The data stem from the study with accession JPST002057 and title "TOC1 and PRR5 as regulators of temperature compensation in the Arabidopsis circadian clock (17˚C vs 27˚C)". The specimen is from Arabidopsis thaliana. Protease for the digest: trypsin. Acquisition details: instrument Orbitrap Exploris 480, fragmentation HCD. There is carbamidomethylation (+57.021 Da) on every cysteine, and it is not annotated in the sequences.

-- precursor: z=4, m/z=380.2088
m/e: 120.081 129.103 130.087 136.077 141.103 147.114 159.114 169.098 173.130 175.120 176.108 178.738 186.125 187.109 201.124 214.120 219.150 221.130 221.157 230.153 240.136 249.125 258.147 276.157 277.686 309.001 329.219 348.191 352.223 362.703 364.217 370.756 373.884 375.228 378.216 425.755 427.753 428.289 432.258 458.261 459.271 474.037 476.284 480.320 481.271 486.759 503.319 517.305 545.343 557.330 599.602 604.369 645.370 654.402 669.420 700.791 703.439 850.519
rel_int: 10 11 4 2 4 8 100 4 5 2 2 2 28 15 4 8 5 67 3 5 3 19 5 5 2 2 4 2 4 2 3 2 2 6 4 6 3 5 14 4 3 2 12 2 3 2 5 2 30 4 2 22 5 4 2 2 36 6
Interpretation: KNHVYLVM(ox)GAIEK [highly likely]
PTMs: oxidation on M8 | Precursor error: -0.7 ppm | Matched intensity: 9% | Order not fixed by the main ion series: K1-V4, Y5-L6, G9-I11
Ions assigned:
* 129.10 = y1-H2O
* 130.09 = y1-NH3
* 136.08 = Imm-Y
* 147.11 = y1
* 240.14 = b4++
* 258.15 = y2-H2O
* 276.16 = y2
* 378.22 = b6++
* 427.75 = b7++
* 517.31 = y5